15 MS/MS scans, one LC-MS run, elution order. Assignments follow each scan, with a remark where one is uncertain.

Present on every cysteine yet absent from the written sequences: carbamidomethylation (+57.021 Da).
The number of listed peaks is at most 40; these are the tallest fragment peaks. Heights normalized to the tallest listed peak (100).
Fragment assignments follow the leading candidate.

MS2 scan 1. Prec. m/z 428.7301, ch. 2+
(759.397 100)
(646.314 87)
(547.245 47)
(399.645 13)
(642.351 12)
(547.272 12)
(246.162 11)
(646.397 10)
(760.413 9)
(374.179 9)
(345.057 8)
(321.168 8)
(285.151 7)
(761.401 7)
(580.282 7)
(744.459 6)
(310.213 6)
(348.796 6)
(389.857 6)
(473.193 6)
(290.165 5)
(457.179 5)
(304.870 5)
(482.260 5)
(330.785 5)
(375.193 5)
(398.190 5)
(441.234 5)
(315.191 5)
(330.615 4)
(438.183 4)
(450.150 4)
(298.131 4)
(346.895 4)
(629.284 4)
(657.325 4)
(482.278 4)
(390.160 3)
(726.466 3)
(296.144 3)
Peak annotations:
310.213	b(3)+
482.260	b(5)+
547.245	y(5)+
629.284	y(6)-NH3+
646.314	y(6)+
759.397	y(7)+
Best match: PLVGDEAR (prob. 98%)
Theoretical neutral mass: 855.4450 Da

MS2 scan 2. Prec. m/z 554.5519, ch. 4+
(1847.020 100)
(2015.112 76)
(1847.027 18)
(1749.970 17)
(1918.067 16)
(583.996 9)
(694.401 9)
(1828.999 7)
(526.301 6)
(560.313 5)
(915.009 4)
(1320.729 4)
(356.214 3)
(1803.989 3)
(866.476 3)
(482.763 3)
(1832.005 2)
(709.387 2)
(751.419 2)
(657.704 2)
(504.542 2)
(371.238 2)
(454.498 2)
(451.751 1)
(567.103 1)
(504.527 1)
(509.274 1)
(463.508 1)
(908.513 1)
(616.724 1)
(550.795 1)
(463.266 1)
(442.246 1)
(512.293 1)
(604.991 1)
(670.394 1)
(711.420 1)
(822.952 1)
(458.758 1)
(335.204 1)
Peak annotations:
356.214	y(6)++
371.238	y(3)+
526.301	y(10)++
560.313	y(16)+++
583.996	y(17)+++
694.401	y(6)-NH3+
711.420	y(6)+
866.476	y(8)-NH3+
915.009	y(18)-H2O++
1320.729	y(13)+
1749.970	y(17)+
1828.999	y(18)-H2O+
1847.027	y(18)+
1918.067	y(19)+
2015.112	y(20)+
Best match: AEPAPATTRPATPAATPSRPVR (prob. 90%)
Theoretical neutral mass: 2214.1869 Da

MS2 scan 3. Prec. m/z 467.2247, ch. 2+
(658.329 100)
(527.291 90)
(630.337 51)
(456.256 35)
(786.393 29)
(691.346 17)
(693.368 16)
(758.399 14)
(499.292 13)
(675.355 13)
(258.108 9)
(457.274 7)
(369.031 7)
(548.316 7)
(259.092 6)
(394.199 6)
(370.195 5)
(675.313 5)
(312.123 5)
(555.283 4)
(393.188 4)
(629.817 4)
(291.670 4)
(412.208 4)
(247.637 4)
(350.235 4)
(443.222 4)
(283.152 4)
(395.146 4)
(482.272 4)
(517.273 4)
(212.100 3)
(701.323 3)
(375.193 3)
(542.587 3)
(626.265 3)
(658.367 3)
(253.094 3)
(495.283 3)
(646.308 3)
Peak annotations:
258.108	y(2)-H2O+
259.092	y(2)-NH3+
456.256	b(4)+
527.291	b(5)+
630.337	a(6)+
658.329	b(6)+
758.399	a(7)+
786.393	b(7)+
Best match: ARLDAMQE (prob. 95%)
Theoretical neutral mass: 932.4386 Da

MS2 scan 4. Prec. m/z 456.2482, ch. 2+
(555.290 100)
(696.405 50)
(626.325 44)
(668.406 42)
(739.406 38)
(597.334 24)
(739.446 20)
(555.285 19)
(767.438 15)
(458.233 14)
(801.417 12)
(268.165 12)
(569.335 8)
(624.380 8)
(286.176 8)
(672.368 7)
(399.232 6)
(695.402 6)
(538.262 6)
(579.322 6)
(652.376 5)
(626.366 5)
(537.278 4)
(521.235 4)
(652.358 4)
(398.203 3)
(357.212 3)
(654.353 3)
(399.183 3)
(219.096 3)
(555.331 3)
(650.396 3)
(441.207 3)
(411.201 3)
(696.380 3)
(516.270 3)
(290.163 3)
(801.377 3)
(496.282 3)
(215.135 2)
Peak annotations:
268.165	b(3)-H2O+
286.176	b(3)+
357.212	b(4)+
441.207	y(4)-NH3+
458.233	y(4)+
537.278	y(5)-H2O+
538.262	y(5)-NH3+
555.290	y(5)+
626.325	y(6)+
739.406	y(7)+
Best match: ATLAPPGER (prob. 99%)
Theoretical neutral mass: 910.4872 Da

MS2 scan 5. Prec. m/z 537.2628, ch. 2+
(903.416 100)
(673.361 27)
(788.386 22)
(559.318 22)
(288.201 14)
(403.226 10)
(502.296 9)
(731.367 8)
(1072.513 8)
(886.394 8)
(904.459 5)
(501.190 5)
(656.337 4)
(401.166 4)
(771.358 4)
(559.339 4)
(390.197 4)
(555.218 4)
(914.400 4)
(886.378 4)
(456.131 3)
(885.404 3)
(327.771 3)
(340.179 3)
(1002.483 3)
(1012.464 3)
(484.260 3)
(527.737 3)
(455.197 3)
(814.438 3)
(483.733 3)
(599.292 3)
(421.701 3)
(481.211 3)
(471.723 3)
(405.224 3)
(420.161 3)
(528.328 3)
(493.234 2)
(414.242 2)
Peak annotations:
288.201	y(2)+
401.166	b(4)+
403.226	y(3)+
493.234	y(9)-NH3++
502.296	y(4)+
559.318	y(5)+
656.337	y(6)-NH3+
673.361	y(6)+
771.358	y(7)-NH3+
788.386	y(7)+
885.404	y(8)-H2O+
886.394	y(8)-NH3+
903.416	y(8)+
1002.483	y(9)+
Best match: AVDDNGVDLR (prob. 99%)
Theoretical neutral mass: 1072.5149 Da

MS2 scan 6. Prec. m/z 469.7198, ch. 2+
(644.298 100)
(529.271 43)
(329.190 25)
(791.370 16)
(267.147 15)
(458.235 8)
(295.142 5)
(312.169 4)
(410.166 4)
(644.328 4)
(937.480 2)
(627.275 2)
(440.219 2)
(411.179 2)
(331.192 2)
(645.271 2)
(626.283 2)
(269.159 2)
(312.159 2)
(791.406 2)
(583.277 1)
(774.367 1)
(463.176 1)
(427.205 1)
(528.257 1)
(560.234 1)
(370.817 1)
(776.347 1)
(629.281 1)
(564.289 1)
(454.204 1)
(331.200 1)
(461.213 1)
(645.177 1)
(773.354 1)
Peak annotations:
267.147	a(2)+
295.142	b(2)+
312.169	y(3)-NH3+
329.190	y(3)+
410.166	b(3)+
440.219	y(4)-H2O+
458.235	y(4)+
461.213	prec-NH3++
529.271	y(5)+
626.283	y(6)-H2O+
627.275	y(6)-NH3+
644.298	y(6)+
773.354	y(7)-H2O+
791.370	y(7)+
Best match: FFDAEPGR (prob. 99%)
Theoretical neutral mass: 937.4294 Da

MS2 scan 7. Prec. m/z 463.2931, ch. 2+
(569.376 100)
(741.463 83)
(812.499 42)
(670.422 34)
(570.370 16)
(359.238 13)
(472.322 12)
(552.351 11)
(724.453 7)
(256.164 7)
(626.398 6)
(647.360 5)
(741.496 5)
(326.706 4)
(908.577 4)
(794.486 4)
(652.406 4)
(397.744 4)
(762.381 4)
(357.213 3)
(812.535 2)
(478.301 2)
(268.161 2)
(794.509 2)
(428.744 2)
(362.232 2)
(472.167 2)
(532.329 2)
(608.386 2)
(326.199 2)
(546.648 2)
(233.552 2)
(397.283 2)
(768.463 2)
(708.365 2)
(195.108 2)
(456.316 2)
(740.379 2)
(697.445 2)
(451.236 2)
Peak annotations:
256.164	b(3)+
326.706	y(6)-H2O++
357.213	b(4)+
359.238	y(3)+
362.232	y(7)-H2O++
397.744	y(8)-H2O++
472.322	y(4)+
552.351	y(5)-NH3+
569.376	y(5)+
652.406	y(6)-H2O+
670.422	y(6)+
741.463	y(7)+
794.486	y(8)-H2O+
812.499	y(8)+
Best match: LAATPLIAR (prob. 99%)
Theoretical neutral mass: 924.5757 Da

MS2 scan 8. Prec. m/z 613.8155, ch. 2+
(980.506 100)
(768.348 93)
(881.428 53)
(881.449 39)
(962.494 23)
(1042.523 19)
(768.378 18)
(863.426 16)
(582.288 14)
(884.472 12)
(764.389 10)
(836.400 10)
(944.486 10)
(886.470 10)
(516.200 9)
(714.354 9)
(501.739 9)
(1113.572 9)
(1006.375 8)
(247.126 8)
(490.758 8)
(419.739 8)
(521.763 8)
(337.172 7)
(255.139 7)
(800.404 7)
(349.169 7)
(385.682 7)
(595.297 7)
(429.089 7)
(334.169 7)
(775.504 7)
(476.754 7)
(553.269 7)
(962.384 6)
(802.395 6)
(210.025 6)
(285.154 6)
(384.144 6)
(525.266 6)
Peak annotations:
247.126	y(2)+
525.266	b(6)+
582.288	internal PAGQDL
768.348	b(8)+
863.426	b(9)-H2O+
881.428	b(9)+
962.494	b(10)-H2O+
980.506	b(10)+
Best match: TPTPAGQDLVVE (prob. 75%); or other (prob. 25%)

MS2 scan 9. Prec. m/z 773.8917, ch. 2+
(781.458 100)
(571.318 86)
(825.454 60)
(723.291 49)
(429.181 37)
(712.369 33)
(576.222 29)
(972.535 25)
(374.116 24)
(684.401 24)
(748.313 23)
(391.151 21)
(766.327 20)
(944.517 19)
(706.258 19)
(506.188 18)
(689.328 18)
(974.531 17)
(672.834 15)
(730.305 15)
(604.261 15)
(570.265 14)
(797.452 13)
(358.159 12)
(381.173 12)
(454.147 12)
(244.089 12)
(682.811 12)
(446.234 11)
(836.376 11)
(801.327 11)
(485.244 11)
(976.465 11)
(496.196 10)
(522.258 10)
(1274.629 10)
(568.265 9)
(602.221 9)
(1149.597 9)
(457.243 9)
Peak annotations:
358.159	b(3)+
457.243	y(4)-NH3+
571.318	y(5)+
684.401	y(6)+
748.313	b(7)-H2O+
766.327	b(7)+
781.458	y(7)+
944.517	y(8)+
976.465	b(9)+
Best match: LEDGSTYPIPGRLE (prob. 90%)
Theoretical neutral mass: 1545.7675 Da

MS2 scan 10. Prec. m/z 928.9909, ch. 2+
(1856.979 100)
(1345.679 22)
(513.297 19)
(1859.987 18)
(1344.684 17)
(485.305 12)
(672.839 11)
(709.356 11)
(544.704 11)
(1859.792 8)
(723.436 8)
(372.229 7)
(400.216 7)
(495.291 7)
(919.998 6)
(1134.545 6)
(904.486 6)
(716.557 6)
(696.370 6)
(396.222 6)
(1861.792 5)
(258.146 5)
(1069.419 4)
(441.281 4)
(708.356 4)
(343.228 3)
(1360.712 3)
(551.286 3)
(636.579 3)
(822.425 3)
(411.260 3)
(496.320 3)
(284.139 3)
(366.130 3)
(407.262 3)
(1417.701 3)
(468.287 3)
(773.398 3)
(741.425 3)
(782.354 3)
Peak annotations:
258.146	internal TGV
372.229	y(3)+
485.305	a(6)+
495.291	b(6)-H2O+
513.297	b(6)+
672.839	y(12)++
708.356	y(13)++
723.436	b(8)+
741.425	y(7)+
904.486	y(8)+
919.998	prec-H2O++
1134.545	y(10)+
1344.684	y(12)+
1345.679	y(12)+ isotope
1856.979	prec+
Best match: LTGVAAPIN(deam)DYGAIQQPK (prob. 85%); or other (prob. 15%)
Theoretical neutral mass: 1855.9680 Da

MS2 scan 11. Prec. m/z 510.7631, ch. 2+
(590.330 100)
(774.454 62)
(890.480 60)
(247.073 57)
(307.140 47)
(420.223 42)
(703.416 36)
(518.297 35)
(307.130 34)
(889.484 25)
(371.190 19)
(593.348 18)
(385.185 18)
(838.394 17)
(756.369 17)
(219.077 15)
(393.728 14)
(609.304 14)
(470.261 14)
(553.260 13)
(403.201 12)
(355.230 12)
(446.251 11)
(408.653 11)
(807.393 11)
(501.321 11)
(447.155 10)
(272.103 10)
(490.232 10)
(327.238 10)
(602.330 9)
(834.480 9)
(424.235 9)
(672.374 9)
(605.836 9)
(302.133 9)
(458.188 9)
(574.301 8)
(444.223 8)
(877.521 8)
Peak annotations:
219.077	a(2)+
247.073	b(2)+
307.140	y(2)+
355.230	internal ALAV
371.190	internal DALA
403.201	y(3)-NH3+
420.223	y(3)+
444.223	internal AVIC
590.330	y(5)+
703.416	y(6)+
774.454	y(7)+
889.484	y(8)+
Best match: MDALAVICK (prob. 99%)
Theoretical neutral mass: 1019.5144 Da

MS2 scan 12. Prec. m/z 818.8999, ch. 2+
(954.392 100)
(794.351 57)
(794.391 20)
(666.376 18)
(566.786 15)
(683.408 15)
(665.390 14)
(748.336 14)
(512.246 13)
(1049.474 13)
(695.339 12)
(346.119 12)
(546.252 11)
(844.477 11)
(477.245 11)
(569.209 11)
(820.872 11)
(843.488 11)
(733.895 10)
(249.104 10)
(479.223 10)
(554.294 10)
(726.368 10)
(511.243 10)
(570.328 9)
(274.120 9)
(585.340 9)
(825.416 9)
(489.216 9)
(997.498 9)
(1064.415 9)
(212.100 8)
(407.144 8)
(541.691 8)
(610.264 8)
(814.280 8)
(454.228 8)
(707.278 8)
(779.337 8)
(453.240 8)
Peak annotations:
249.104	y(2)+
274.120	internal IC
346.119	y(3)-H2O+
453.240	b(5)-H2O+
454.228	b(5)-NH3+
546.252	internal PGYID
570.328	b(6)+
665.390	b(7)-H2O+
666.376	b(7)-NH3+
683.408	b(7)+
794.351	y(7)+
825.416	b(8)-H2O+
954.392	y(8)+
997.498	b(10)+
1049.474	y(9)-H2O+
Best match: GVTVNVICPGYIDTE (prob. 80%); or other (prob. 20%)

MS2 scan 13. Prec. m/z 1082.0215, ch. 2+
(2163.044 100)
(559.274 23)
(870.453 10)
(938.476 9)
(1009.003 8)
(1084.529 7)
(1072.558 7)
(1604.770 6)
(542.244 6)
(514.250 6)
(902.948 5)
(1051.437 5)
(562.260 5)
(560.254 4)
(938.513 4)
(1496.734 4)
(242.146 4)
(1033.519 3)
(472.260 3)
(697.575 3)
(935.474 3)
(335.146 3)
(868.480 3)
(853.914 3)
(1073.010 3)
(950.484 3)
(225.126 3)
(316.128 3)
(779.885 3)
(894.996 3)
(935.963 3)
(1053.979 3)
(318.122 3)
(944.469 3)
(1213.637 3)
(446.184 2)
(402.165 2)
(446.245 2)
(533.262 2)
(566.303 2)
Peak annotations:
446.184	b(4)+
542.244	b(5)-NH3+
559.274	b(5)+
868.480	b(8)+
1009.003	y(18)-H2O++
1051.437	y(9)+
1073.010	prec-H2O++
1213.637	b(11)+
1604.770	y(14)+
2163.044	prec+
Best match: QTSEIPVIMLTSKDDEIDE (prob. 85%); or other (prob. 15%)
Theoretical neutral mass: 2162.0300 Da

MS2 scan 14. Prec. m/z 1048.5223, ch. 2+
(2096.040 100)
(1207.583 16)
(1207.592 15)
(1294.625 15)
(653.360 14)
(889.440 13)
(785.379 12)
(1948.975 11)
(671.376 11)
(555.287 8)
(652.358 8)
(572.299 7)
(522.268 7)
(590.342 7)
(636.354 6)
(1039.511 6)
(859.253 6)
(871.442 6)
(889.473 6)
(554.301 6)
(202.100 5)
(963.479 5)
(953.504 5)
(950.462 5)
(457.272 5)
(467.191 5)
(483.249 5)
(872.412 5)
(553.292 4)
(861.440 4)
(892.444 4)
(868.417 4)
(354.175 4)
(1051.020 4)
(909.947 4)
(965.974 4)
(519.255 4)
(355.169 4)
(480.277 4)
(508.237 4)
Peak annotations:
354.175	b(4)-H2O+
554.301	b(6)-H2O+
572.299	b(6)+
653.360	b(7)-H2O+
671.376	b(7)+
785.379	b(8)-NH3+
871.442	b(9)-H2O+
872.412	b(9)-NH3+
889.440	b(9)+
963.479	y(18)++
965.974	b(19)-H2O++
1039.511	prec-H2O++
1207.592	y(11)+
1294.625	y(12)+
1948.975	b(19)+
2096.040	prec+
Best match: AVNSLSVMSPDGGLSRYLTE (prob. 90%)
Theoretical neutral mass: 2095.0256 Da

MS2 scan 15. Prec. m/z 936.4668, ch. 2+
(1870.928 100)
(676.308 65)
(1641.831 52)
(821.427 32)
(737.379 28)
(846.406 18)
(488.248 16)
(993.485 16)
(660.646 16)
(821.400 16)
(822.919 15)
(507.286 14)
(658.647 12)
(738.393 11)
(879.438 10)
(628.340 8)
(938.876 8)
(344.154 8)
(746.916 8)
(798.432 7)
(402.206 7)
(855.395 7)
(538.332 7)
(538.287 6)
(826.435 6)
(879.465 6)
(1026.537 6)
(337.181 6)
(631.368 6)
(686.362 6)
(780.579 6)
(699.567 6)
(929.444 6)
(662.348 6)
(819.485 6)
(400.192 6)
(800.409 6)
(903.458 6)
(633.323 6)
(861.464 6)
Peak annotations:
344.154	y(3)-NH3+
488.248	y(9)-H2O++
676.308	y(6)+
737.379	b(8)+
821.427	y(17)++
846.406	y(8)+
861.464	b(10)-H2O+
879.465	b(10)+
993.485	y(9)+
1026.537	b(11)+
1641.831	y(17)+
Best match: TEPAPAGLAAFGIPSMADR (prob. 85%); or other (prob. 15%)
Theoretical neutral mass: 1870.9247 Da

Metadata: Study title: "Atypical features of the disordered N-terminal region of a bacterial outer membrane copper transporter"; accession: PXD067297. Sample from Caulobacter vibrioides NA1000. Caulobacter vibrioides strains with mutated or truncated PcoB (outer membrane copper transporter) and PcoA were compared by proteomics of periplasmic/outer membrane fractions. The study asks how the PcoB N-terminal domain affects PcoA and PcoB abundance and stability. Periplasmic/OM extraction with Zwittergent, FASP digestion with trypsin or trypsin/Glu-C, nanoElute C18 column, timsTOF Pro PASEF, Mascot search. Recorded for this sample: strain: NA1000; medium: PYE. The digest was prepared with trypsin. Recorded on timsTOF Pro.